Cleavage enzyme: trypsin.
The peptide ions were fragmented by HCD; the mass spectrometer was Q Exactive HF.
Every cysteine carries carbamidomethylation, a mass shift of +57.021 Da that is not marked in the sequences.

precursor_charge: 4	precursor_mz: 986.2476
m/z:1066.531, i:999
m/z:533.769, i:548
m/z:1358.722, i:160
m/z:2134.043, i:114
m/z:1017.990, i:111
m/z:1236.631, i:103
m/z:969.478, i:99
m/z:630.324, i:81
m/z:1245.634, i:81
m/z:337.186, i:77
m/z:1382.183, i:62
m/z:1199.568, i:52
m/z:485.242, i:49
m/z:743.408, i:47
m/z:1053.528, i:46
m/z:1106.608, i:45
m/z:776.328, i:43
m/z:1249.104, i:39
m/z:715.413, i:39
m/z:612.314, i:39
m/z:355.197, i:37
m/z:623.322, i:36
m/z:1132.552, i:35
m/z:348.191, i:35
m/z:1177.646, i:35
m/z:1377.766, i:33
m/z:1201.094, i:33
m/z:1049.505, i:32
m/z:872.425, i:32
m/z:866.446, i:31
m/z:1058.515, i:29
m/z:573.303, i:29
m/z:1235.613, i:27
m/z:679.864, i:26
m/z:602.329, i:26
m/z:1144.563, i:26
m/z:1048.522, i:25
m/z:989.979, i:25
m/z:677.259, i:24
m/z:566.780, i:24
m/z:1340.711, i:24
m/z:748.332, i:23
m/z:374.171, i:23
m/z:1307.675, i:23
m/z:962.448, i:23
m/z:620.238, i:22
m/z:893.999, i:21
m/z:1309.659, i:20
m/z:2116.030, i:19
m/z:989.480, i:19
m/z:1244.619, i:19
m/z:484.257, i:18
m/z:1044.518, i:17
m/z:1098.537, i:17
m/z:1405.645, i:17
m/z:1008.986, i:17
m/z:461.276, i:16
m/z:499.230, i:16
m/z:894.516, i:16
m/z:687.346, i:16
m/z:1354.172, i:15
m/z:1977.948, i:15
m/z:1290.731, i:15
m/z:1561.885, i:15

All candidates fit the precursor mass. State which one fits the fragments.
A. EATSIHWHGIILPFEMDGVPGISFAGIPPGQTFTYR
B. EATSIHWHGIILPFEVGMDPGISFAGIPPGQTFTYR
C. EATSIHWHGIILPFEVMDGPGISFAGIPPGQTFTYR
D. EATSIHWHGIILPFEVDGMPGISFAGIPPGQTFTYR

A, namely EATSIHWHGIILPFEMDGVPGISFAGIPPGQTFTYR.

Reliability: 0.99
Explained peaks: 348.191 ISF internal | 355.197 PGIS internal | 374.171 PFE internal | 485.242 y8²⁺ | 533.769 y9²⁺ | 566.780 b10²⁺ | 573.303 PGISFA internal | 620.238 PFEMD internal | 623.322 b11²⁺ | 677.259 PFEMDG internal | 679.864 b12²⁺ | 687.346 y5 | 866.446 b15²⁺ | 872.425 y7 | 962.448 b8 | 969.478 y8 | 989.480 b17²⁺ | 989.979 b17²⁺ isotope | 1008.986 b18-H2O²⁺ | 1017.990 b18²⁺ | 1048.522 y9-H2O | 1049.505 y9-NH3 | 1058.515 b19-H2O²⁺ | 1066.531 y9 | 1132.552 b10 | 1144.563 b21²⁺ | 1201.094 b22²⁺ | 1235.613 b23-H2O²⁺ | 1236.631 y11 | 1244.619 b23²⁺ | 1245.634 b11 | 1307.675 y12 | 1340.711 b12-H2O | 1358.722 b12 | 1382.183 b26²⁺ | 1977.948 b17 | 2116.030 b19-H2O | 2134.043 b19